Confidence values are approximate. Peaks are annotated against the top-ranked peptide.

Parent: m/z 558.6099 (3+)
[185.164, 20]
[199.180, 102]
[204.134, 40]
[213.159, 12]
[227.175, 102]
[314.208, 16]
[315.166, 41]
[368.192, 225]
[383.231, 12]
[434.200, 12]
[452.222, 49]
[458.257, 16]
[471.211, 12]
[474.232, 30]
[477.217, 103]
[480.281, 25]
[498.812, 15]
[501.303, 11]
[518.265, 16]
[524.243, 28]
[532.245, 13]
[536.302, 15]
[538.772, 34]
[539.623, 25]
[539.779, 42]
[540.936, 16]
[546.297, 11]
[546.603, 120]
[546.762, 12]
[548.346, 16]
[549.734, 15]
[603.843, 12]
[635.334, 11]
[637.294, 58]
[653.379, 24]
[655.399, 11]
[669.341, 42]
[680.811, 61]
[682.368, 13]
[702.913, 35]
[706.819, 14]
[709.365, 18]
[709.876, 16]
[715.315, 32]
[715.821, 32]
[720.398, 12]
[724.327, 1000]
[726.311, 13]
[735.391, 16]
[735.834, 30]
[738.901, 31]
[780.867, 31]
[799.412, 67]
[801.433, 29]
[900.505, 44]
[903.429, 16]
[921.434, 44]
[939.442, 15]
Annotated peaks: 204.13 = y2 +GK | 368.19 = y6^2 | 474.23 = y8^2 +PD | 637.29 = y10^2 +YY | 680.81 = y11^2 +S | 724.33 = y12^2 +S | 780.87 = y13^2 +L | 227.18 = b2 +LL | 314.21 = b3 +S | 939.44 = b8 | 546.76 = y9-18^2 | 715.32 = y12-18^2 | 383.23 = b4-18 | 921.43 = b8-18 | 199.18 = a2 | 715.82 = y12-18^2 M+1
Suggested sequence: LLSSYYPDYRPDGK (confidence 99%)
Modifications: none; Chemical formula: C77H112N18O24; Calculated monoisotopic mass: 1672.8097 Da; Order not fixed by the main ion series: P7-D8, Y9-D12, G13-K14

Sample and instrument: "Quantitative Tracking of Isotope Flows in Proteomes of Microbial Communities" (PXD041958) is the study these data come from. Experimental condition: organism: acid mine drainage microbial community; material: biofilm; time: time point 0; setting: laboratory bioreactor, 40 °C, aerobic. Protease for the digest: trypsin. How were the spectra acquired? On LTQ Orbitrap Velos, using CID.